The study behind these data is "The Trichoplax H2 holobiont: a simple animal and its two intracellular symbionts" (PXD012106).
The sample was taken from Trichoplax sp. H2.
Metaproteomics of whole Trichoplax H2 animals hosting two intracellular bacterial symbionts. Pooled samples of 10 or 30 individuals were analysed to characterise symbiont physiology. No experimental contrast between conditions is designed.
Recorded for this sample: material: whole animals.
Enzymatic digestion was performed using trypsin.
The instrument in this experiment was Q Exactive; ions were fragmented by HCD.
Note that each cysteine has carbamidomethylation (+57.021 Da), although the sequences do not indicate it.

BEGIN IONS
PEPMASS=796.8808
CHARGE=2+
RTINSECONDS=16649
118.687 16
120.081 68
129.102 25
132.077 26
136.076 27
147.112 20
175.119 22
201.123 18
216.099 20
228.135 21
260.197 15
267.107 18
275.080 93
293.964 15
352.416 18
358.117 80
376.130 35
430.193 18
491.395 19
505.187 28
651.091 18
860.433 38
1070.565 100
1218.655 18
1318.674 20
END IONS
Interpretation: NCTFPIPDSWSLR
Reliability: 0.90
Could also be: none close
Formula: C71H105N19O21S; Error: +1.1 ppm; Share of listed intensity explained: 63%; From protein: Fatty acid synthase (TRIADDRAFT_31339, B3S912); Protein positions: 1661-1673; Order not fixed by the main ion series: N1-C2, P5-I6, P7-L12
Labelled peaks: immonium F at 120.08, y1 at 175.12, internal SL at 201.12, b2 at 275.08, b3-H2O at 358.12, b3 at 376.13, b4-H2O at 505.19, y7 at 860.43, y9 at 1070.57, y11 at 1318.67